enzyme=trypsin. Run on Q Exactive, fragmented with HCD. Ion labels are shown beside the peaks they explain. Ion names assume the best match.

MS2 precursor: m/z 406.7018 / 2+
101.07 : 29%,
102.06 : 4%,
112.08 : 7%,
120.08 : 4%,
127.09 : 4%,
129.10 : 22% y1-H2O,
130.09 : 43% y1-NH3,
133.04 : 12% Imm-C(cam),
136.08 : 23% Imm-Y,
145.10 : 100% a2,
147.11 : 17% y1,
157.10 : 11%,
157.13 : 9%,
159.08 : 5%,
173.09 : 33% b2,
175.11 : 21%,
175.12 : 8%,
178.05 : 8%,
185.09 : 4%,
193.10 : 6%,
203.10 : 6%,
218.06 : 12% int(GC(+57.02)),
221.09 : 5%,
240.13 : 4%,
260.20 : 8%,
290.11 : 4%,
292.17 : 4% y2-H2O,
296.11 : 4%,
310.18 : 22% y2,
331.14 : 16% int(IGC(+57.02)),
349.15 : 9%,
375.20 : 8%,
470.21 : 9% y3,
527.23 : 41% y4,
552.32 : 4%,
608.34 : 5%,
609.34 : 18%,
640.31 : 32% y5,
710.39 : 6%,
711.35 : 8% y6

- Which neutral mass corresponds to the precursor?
  Mass (neutral) 811.389 Da, computed as (m/z − 1.00728) × 2.

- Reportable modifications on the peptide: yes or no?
  Yes. Reportable: carbamidomethylation on C5.

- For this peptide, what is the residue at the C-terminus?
  K (lysine).

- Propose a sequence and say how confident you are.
  TAIGC(+57.02)YK
Match probability: 0.99
Lower-ranked matches: n/a

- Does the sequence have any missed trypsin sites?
  Missed cleavages: none.

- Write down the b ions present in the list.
  b2.